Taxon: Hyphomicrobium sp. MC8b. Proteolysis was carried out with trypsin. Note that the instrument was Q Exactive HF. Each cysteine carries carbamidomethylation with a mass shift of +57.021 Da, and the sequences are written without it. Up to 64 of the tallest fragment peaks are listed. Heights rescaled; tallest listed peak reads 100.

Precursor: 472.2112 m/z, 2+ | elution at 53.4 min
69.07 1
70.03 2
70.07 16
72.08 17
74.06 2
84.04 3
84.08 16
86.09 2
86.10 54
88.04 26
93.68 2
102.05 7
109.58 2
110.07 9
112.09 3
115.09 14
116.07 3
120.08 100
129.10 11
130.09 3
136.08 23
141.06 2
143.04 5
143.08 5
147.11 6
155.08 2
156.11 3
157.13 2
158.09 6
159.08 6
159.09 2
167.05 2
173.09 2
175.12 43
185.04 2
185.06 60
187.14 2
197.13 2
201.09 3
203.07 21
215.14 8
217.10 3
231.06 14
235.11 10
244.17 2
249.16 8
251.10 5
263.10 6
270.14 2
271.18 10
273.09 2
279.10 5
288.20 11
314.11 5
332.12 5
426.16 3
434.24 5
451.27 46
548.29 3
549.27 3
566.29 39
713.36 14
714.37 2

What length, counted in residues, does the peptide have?
Residue count: 7.

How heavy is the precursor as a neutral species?
By the relation M = (m/z − 1.00728) × 2, M is 942.408 Da.

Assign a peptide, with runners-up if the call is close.
#1 DDFDYIR (99%)

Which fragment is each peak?
86.10 (Imm-L/I), 88.04 (a1), 112.09 (Imm-R-NH3), 120.08 (Imm-F), 136.08 (Imm-Y), 158.09 (y1-NH3), 175.12 (y1), 203.07 (a2), 231.06 (b2), 235.11 (DF-CO internal), 251.10 (DY-CO internal), 263.10 (DF internal), 271.18 (y2-NH3), 279.10 (DY internal), 288.20 (y2), 426.16 (FDY internal), 434.24 (y3-NH3), 451.27 (y3), 548.29 (y4-H2O), 549.27 (y4-NH3), 566.29 (y4), 713.36 (y5)

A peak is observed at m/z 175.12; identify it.
m/z 175.12 corresponds to y1, i.e. the last residue (R), charge 1+.

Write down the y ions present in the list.
y1, y2, y3, y4 and y5.

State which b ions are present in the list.
b2.

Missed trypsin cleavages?
None were missed.